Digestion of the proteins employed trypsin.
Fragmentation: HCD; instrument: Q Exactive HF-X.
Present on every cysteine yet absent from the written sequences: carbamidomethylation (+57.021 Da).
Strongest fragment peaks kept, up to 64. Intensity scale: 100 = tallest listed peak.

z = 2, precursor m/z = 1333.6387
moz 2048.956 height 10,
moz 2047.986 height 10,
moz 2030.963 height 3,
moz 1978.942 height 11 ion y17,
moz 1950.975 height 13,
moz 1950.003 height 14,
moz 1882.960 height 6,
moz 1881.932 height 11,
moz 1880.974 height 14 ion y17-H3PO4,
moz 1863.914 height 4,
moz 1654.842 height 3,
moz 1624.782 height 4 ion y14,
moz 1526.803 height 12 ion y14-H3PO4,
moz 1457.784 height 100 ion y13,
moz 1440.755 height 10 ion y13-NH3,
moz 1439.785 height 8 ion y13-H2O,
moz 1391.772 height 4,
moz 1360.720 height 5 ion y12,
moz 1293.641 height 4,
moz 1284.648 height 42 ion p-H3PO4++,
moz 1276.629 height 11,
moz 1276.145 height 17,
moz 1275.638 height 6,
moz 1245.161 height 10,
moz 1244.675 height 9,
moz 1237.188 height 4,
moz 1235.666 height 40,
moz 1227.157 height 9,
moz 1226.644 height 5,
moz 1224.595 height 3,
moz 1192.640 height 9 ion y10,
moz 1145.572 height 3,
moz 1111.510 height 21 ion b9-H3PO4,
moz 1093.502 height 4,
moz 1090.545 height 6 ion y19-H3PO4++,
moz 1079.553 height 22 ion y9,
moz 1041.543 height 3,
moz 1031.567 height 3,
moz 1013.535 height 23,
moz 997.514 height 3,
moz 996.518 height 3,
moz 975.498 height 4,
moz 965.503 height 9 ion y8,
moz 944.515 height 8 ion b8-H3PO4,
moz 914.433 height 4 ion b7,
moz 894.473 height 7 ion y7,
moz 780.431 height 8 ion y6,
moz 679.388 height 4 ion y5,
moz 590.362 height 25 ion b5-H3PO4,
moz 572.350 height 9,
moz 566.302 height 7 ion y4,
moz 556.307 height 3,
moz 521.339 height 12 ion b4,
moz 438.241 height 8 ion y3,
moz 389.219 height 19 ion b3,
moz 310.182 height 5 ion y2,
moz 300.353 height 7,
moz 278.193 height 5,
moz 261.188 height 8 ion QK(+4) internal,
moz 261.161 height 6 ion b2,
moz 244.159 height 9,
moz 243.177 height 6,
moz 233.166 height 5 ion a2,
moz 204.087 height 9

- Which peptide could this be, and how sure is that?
  FLQK(+4)S(ph)PEQS(ph)PPAINANTLQQER(+6) (99%)